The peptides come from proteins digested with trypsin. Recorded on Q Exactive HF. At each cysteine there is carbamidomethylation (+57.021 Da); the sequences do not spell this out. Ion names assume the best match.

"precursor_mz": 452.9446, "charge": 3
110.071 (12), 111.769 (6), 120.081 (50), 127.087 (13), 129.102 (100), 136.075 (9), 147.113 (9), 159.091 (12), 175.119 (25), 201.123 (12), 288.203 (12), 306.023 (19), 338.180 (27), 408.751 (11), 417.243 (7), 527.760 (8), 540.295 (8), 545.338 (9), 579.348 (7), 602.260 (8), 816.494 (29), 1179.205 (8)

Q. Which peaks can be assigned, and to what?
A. 175.119: y(1); 288.203: y(2); 417.243: y(3); 545.338: y(4); 816.494: y(7); 408.751: y(7)^2; 579.348: y(10)^2

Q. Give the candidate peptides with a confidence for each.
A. AKLDISAIKEIR (near certain, 98%)

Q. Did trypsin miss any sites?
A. 2 missed: after K2 and K9.

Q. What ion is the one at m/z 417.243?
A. The ion at m/z 417.243 is y(3), corresponding to the last 3 residues (EIR), charge 1+.

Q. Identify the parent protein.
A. Inactive phospholipase C-like protein 1 (PLCL1, Q15111), residues 156 to 167.

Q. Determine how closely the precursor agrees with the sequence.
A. Using the theoretical m/z of 452.9452, one obtains an error of -1.2 ppm.